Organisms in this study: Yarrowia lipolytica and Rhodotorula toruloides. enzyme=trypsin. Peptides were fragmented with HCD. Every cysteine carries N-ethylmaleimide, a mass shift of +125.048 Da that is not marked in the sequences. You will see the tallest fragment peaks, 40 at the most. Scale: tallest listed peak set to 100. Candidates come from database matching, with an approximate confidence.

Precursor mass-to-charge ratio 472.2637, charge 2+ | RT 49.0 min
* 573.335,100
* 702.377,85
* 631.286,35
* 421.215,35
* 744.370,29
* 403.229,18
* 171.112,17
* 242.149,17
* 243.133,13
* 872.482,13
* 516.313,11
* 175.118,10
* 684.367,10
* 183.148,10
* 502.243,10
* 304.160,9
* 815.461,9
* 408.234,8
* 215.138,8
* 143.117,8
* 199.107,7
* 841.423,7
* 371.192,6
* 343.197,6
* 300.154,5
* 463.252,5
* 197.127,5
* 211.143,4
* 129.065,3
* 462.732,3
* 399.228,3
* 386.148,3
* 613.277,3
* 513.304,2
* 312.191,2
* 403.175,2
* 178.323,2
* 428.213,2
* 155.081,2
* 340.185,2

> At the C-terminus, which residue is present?
R = arginine.

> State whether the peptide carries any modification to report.
The answer is no.

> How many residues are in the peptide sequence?
Its length is 9 residues.

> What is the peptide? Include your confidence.
AGLEGLVER
Chance of being right: 0.99
Lower-ranked matches: none in contention

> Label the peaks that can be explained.
y1 at 175.118; y2 at 304.160; y3 at 403.229; y4 at 516.313; y5 at 573.335; y6 at 702.377; y7 at 815.461; y7^2 at 408.234; y8 at 872.482; b2 at 129.065; b3 at 242.149; b4 at 371.192; b5 at 428.213; y6-H2O at 684.367; y7-H2O^2 at 399.228; a4 at 343.197; internal GL-CO at 143.117; internal GL at 171.112; internal LE-CO at 215.138; internal LE at 243.133; internal GLE at 300.154

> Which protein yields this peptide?
Coatomer subunit beta' (FGENESH: predicted gene_1.424, A0A0K3C6U5, Rhodotorula toruloides), residues 713 to 721 (shared; other genes: 2).

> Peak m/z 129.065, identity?
m/z 129.065 = b2; the first 2 residues (AG), charge 1+.

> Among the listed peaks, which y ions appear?
y1, y2, y3, y4, y5, y6, y7 and y8.